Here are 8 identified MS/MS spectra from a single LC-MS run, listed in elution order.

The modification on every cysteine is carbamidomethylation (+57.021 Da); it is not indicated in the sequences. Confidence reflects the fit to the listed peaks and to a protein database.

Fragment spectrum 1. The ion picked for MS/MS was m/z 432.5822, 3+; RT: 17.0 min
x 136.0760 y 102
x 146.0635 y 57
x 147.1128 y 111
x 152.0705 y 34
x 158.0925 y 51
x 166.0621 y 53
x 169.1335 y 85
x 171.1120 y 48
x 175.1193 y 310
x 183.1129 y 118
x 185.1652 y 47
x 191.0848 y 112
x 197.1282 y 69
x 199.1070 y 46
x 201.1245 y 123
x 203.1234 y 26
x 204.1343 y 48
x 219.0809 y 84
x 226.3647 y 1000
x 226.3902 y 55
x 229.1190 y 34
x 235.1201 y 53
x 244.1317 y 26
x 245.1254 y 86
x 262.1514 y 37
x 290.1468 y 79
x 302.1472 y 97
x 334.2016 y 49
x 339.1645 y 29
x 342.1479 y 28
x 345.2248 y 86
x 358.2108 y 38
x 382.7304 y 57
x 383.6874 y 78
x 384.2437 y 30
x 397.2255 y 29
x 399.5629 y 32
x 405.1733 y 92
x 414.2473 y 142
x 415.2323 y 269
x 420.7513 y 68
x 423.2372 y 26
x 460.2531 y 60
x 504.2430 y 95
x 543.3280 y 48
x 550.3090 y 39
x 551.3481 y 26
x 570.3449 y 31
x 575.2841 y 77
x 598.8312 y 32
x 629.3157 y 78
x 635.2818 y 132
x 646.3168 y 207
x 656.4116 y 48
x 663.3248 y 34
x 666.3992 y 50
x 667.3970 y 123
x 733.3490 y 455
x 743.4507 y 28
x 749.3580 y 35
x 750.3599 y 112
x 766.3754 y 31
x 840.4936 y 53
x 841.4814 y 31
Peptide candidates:
1) VPTSAPSLGKPNK (0.85)
2) other (0.15)
Modifications: none
Peak annotations: y1 = 147.11; a2 = 169.13; b2 = 197.13; y2-NH3 = 244.13; y3 = 358.21; y12+++ = 399.56; y8++ = 420.75; y5 = 543.33; y11++ = 550.31; y12++ = 598.83; y6 = 656.41; y7 = 743.45; y8 = 840.49

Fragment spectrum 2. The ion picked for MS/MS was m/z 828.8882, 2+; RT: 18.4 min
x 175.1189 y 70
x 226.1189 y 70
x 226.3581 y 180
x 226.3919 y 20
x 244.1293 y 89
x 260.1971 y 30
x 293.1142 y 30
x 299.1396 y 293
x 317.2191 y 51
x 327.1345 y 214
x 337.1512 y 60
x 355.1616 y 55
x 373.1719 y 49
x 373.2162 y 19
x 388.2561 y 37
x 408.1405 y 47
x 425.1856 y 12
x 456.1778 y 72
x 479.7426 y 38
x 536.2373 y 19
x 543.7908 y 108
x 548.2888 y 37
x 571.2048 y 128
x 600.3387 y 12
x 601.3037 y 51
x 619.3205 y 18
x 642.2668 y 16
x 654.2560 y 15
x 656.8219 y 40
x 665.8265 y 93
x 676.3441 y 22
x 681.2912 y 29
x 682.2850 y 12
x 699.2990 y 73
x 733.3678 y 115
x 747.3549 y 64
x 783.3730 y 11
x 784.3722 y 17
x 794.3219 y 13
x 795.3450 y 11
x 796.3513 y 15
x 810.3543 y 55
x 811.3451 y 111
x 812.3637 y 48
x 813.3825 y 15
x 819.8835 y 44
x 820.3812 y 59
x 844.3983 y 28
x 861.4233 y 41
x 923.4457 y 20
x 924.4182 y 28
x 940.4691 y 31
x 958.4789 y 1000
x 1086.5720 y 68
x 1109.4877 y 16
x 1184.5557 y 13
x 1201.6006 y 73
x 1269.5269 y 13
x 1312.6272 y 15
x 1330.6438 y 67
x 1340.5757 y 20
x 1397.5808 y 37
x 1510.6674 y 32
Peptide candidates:
1) YYEDKPQGGACAGLK (0.99)
Modifications: only the fixed ones
Peak annotations: int PQ = 226.12; int DK = 244.13; y2 = 260.20; int YE = 293.11; a2 = 299.14; y3 = 317.22; b2 = 327.13; int EDK-H2O = 355.16; int EDK = 373.17; y4 = 388.26; int YED = 408.14; b3 = 456.18; y10++ = 479.74; int YEDK = 536.24; y11++ = 543.79; y5 = 548.29; b4 = 571.20; y12++ = 601.30; y6 = 619.32; y13-H2O++ = 656.82; y13++ = 665.83; y7 = 676.34; b5-H2O = 681.29; b5 = 699.30; y8 = 733.37; y14++ = 747.35; b6 = 796.35; prec-H2O++ = 819.88; prec-NH3++ = 820.38; y9-NH3 = 844.40; y9 = 861.42; b7 = 924.42; y10 = 958.48; y11 = 1086.57; b10 = 1109.49; y12 = 1201.60; b11 = 1269.53; y13-H2O = 1312.63; y13 = 1330.64; b13 = 1397.58; b14 = 1510.67

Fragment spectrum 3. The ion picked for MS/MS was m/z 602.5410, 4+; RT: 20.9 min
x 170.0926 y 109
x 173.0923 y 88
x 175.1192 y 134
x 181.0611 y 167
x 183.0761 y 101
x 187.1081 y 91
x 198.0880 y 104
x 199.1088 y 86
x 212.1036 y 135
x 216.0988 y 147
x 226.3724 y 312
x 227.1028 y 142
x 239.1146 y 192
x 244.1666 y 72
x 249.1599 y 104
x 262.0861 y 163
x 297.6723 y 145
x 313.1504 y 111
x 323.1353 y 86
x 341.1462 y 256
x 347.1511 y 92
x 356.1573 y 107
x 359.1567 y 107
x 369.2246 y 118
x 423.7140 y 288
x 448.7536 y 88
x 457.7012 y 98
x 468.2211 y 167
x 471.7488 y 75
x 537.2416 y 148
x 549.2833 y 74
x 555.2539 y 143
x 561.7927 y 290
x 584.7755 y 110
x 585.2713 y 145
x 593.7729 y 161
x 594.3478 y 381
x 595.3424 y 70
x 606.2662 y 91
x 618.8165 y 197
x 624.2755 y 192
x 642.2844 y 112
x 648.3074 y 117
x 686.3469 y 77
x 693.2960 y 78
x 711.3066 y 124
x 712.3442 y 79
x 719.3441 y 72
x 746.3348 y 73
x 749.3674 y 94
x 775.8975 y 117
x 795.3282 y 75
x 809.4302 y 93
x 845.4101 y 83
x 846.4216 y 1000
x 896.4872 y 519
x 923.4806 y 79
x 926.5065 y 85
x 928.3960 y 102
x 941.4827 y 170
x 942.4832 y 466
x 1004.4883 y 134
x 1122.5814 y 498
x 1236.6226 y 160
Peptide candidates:
1) THSAASSSQGASVNPEPLHSSLDK (0.90)
Modifications: none
Peak annotations: int GAS-H2O = 198.09; int GAS = 216.10; b2 = 239.11; int NPE-H2O = 323.14; int NPE = 341.15; b8-H2O++ = 356.16; b10++ = 457.70; b5 = 468.22; b6-H2O = 537.24; y5 = 549.28; b6 = 555.25; y10++ = 561.79; y11++ = 618.82; b7-H2O = 624.28; b7 = 642.28; y6 = 686.35; b8-H2O = 711.31; y15++ = 775.90; y8 = 896.49; y10 = 1122.58; y11 = 1236.62

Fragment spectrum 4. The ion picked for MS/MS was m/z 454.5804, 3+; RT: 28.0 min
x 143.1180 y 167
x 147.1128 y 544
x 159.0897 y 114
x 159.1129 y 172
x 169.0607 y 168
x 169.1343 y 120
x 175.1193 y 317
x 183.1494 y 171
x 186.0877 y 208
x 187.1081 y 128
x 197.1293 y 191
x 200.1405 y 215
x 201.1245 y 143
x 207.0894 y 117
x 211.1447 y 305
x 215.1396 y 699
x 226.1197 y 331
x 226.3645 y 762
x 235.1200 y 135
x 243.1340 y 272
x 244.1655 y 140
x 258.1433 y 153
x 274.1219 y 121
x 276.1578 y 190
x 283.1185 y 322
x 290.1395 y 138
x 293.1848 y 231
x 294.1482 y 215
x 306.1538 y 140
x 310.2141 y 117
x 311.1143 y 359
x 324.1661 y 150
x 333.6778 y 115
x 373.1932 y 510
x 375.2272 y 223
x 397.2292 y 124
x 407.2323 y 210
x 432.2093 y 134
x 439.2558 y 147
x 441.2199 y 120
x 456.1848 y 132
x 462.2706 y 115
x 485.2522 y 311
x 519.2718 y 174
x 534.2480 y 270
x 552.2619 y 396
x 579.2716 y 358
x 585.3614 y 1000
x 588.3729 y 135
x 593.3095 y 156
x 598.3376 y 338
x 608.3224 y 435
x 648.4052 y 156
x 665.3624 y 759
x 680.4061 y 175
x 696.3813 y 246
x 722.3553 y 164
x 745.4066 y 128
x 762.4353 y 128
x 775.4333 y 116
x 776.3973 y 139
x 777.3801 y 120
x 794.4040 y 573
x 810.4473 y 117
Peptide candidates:
1) MPHSVPQPLVEK (0.90)
Modifications: none
Peak annotations: y1 = 147.11; y2-H2O = 258.14; y2 = 276.16; y5++ = 293.18; int PLV = 310.21; int HSV = 324.17; y3 = 375.23; y7-NH3++ = 397.23; int PLVE = 439.26; b9-H2O++ = 485.25; b5-H2O = 534.25; b5 = 552.26; y5 = 585.36; b11++ = 608.32; y6-NH3 = 696.38; b7 = 777.38

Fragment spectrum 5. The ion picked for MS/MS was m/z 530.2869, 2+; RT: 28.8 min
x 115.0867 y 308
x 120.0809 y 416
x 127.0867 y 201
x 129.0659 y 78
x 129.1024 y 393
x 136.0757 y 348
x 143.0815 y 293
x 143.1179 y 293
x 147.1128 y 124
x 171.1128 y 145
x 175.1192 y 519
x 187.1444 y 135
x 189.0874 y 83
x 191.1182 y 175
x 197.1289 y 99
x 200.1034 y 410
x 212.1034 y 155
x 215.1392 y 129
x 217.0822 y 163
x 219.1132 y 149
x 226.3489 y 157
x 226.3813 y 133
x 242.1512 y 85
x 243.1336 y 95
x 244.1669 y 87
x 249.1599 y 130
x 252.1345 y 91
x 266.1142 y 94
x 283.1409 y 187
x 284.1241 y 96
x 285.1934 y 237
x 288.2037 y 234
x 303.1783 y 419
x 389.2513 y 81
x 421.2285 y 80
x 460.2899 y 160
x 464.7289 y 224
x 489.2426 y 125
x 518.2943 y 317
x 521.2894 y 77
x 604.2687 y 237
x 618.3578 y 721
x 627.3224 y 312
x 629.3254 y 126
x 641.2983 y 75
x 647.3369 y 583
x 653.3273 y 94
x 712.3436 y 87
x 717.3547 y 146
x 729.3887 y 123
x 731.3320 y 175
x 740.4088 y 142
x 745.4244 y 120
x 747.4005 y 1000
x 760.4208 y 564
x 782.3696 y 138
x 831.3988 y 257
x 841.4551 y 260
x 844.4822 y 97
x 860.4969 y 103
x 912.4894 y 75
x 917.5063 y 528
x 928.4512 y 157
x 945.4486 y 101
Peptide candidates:
1) FATLSLHDR (0.90)
Modifications: none
Peak annotations: F immonium = 120.08; y1 = 175.12; a2 = 191.12; b2 = 219.11; y7++ = 421.23; y5 = 627.32; y6 = 740.41; y7 = 841.46; y8 = 912.49
Apparently also in the isolation window: AAGLESAATIR, 2+, precursor 530.29. Ions: b2 = 143.08; b3 = 200.10; y2 = 288.20; y3 = 389.25; y4 = 460.29; y6 = 618.36; y7 = 747.40; y9 = 917.51

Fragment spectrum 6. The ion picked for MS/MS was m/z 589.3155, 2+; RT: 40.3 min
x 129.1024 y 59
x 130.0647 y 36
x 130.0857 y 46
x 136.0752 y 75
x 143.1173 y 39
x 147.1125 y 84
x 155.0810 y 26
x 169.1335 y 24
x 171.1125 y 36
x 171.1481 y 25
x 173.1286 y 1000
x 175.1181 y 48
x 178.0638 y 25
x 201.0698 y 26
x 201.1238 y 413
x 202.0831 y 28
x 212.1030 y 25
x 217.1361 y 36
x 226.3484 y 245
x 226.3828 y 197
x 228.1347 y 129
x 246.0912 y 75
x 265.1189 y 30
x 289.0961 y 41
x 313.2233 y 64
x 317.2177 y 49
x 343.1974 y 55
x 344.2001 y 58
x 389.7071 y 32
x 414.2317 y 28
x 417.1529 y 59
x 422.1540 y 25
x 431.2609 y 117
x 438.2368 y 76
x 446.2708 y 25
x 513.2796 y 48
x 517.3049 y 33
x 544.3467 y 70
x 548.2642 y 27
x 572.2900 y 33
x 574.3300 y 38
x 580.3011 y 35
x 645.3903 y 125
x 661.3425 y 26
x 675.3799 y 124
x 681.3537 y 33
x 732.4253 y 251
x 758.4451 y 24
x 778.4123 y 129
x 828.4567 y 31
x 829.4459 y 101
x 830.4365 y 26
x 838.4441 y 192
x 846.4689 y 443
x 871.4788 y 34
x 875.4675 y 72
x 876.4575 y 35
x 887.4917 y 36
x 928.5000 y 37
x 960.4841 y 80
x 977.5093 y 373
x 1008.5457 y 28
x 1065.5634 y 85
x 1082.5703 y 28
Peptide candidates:
1) SLMNSTINGIK (0.99)
Modifications: none
Peak annotations: y1-H2O = 129.10; y1-NH3 = 130.09; int GI-CO = 143.12; y1 = 147.11; int GI = 171.11; a2 = 173.13; b2 = 201.12; int NS = 202.08; int IN = 228.13; int MN = 246.09; y3 = 317.22; y4-NH3 = 414.23; y4 = 431.26; y5 = 544.35; y6 = 645.39; y7 = 732.43; y8-H2O = 828.46; y8-NH3 = 829.45; y8 = 846.47; y9-NH3 = 960.48; y9 = 977.51

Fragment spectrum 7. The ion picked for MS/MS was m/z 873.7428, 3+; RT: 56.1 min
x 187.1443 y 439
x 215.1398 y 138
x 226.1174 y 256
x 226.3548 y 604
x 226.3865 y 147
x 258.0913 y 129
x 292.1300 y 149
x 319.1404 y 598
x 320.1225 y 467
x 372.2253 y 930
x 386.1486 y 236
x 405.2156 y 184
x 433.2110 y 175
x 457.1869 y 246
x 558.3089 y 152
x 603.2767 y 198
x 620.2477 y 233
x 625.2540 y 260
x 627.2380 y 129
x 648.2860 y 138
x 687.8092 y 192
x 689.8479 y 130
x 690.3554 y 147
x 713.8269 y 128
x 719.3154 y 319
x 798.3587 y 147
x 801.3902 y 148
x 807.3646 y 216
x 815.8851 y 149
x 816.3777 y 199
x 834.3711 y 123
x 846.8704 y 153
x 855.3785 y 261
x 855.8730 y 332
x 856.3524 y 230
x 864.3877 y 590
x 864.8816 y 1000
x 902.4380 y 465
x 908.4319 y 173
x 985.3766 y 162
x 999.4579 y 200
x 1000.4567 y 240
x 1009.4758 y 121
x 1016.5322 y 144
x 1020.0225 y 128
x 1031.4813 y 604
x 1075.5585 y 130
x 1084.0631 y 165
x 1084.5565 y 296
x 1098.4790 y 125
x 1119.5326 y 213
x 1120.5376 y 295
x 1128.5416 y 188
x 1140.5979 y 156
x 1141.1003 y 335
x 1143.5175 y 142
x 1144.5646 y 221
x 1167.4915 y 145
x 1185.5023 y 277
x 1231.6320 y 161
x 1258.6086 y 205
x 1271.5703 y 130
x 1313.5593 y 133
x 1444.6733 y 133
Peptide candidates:
1) TLPCQAYVNQGENLETDQWPQK (0.90)
Modifications: only the fixed ones
Peak annotations: a2 = 187.14; b2 = 215.14; y3 = 372.23; int PCQ = 386.15; int PCQA = 457.19; y4 = 558.31; int PCQAY = 620.25; int PCQAYV = 719.32; y6 = 801.39; b7-H2O = 816.38; y7 = 902.44; y8 = 1031.48; y9 = 1144.56; y10 = 1258.61; y12 = 1444.67

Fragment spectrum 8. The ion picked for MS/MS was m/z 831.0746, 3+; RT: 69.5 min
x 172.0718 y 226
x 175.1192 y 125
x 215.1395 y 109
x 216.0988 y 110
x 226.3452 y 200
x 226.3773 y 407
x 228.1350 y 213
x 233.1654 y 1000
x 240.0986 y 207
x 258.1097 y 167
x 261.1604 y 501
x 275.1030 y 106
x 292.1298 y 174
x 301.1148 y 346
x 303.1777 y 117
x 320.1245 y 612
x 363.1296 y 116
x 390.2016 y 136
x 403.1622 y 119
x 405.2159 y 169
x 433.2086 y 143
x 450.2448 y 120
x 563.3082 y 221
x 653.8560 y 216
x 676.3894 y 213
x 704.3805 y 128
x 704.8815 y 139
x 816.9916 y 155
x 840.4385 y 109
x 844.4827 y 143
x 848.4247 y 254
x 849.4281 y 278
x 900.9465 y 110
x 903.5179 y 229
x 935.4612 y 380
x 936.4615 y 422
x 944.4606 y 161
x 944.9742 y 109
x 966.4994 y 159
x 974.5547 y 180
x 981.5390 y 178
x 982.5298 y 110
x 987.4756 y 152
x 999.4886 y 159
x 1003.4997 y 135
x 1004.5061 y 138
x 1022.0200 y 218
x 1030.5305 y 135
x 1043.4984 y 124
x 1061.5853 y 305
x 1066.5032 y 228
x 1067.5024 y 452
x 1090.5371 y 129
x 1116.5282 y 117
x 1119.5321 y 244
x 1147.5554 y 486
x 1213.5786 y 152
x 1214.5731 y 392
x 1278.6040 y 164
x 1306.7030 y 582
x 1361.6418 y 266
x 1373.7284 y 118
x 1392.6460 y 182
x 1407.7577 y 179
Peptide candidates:
1) FLEQSSCTMTPDIHELVENIK (0.90)
Modifications: only the fixed ones
Peak annotations: a2 = 233.17; b2 = 261.16; b3 = 390.20; y11++ = 653.86; y12++ = 704.38; y12++ isotope = 704.88; y7 = 844.48; y8 = 981.54; y17++ = 987.48; y11 = 1306.70; y12 = 1407.76

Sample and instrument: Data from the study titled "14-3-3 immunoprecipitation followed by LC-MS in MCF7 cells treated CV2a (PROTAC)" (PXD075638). Sample origin: Homo sapiens. Pan-14-3-3 antibody immunoprecipitation from 1 mg lysate on protein A/G magnetic beads, on-bead trypsin digestion, C18 desalting; nanoLC C18 50 cm, 68 min gradient, Orbitrap Exploris 480, DDA HCD positive mode. Recorded for this sample: strain: MCF7; material: cells; extract: pan-14-3-3 immunoprecipitation. Protease used: trypsin. Note that the data were acquired on Orbitrap Exploris 480 with HCD fragmentation.